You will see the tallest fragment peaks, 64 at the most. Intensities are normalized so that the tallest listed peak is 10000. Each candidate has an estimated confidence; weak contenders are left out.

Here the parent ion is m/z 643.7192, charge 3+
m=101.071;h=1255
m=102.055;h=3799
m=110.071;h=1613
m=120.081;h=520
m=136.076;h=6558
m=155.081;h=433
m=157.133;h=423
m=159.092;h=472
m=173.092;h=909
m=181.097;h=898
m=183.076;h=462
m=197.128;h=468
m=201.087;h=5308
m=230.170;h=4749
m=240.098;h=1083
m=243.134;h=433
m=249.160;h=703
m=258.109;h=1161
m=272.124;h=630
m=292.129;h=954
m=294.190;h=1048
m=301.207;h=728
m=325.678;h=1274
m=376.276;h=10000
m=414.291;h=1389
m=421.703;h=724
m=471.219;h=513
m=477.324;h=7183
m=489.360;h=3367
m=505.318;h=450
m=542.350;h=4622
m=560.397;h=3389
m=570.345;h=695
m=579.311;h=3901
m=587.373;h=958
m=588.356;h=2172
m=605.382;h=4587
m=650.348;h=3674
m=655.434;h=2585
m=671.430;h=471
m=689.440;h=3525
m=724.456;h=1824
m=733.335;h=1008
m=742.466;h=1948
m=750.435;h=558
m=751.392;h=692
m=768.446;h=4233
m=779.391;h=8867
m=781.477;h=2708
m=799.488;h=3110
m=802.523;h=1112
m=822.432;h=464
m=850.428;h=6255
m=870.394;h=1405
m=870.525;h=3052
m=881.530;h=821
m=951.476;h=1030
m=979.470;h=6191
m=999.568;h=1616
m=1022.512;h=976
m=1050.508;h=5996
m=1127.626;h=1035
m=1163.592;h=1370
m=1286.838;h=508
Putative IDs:
* [+229.1629]-AIQLSGAEQLEALK[+229.1629]: 99%
Formula: C80[13C]8H151N19[15N]2O26
Calculated mass: 1928.1348 Da
Error: +0.5 ppm
Bond coverage: 13 of 13
Protein match: COP9 signalosome complex subunit 4 (COPS4, Q9BT78)
Location: 33-46
Measured neutral mass: 1928.136 Da
Ions assigned: 376.276 y1, 489.360 y2, 560.397 y3, 689.440 y4, 802.523 y5, 301.207 b1, 414.291 b2, 542.350 b3, 655.434 b4, 742.466 b5, 799.488 b6, 870.525 b7, 999.568 b8, 1127.626 b9, 671.430 y4-H2O, 724.456 b5-H2O, 781.477 b6-H2O, 240.098 int GAE-H2O, 258.109 int GAE, 101.071 immonium Q, 102.055 immonium E, 230.170 cleaved tag

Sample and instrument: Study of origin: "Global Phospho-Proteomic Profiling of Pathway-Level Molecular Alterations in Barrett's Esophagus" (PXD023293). The sample derives from Homo sapiens. Pilot study mapping proteome and phosphoproteome changes in Barrett's esophagus lesions versus paired adjacent normal squamous tissue and biopsies from non-Barrett's patients. Two cohorts of ten biopsies each (discovery, deeply fractionated; validation, shallow) were TMT-multiplexed, with phosphopeptide enrichment. Experimental condition: material: esophageal biopsy; multiplexed: Barrett's esophagus, paired adjacent normal and non-Barrett's control biopsies. enzyme=trypsin. Mass spectrometer: Q Exactive HF-X. Fragment peaks have been charge-reduced to 1+ wherever their charge could be determined.